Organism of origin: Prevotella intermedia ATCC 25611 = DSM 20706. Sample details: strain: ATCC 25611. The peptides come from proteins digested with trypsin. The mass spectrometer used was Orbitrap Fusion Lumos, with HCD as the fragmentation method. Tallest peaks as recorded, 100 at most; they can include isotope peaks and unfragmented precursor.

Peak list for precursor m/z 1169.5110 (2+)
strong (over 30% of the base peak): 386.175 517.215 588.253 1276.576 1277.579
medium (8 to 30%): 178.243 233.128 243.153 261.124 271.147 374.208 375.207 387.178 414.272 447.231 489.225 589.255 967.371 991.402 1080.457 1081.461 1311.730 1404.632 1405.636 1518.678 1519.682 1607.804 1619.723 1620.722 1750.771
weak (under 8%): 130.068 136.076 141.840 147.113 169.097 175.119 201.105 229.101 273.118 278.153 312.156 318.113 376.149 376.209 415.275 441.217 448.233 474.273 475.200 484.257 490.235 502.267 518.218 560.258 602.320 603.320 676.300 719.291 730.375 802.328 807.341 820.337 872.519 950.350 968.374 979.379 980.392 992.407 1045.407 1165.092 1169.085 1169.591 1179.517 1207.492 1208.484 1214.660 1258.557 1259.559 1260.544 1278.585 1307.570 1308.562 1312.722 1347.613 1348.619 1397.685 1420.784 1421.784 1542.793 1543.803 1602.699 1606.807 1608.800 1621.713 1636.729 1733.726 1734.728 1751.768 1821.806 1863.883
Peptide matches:
1. (+26)-IMDMAMTNGAPVIC(cam)MNDSGGAR: 0.90
Mods: an acetaldehyde adduct on the N-terminus and carbamidomethylation on C14; Calculated mass: 2337.0044 Da; Precursor error: +1.3 ppm; Bonds covered: 16 of 21; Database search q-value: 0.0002; Order taken from the database: I1-M2, N16-D17, S18-A21
Assigned peaks: 169.097: int(AP), 175.119: y1, 243.153: a2, 271.147: b2, 273.118: int(TNG), 318.113: int(DMA), 386.175: b3, 387.178: b3 13C, 447.231: y5, 448.233: y5 13C, 517.215: b4, 518.218: b4 13C, 560.258: a5, 588.253: b5, 589.255: b5 13C, 676.300: y7, 719.291: b6, 802.328: b7-H2O, 807.341: y8, 820.337: b7, 950.350: y9-NH3, 967.371: y9, 968.374: y9 13C, 991.402: b9, 992.407: b9 13C, 1045.407: b10-NH3, 1080.457: y10, 1081.461: y10 13C, 1179.517: y11, 1258.557: b12, 1259.559: y12-NH3, 1276.576: y12, 1277.579: y12 13C, 1278.585: y12 13C2, 1347.613: y13, 1348.619: y13 13C, 1404.632: y14, 1405.636: y14 13C, 1518.678: y15, 1519.682: y15 13C, 1602.699: y16-NH3, 1619.723: y16, 1620.722: y16 13C, 1621.713: y16 13C2, 1733.726: y17-NH3, 1734.728: y17-NH3 13C, 1750.771: y17, 1751.768: y17 13C, 1821.806: y18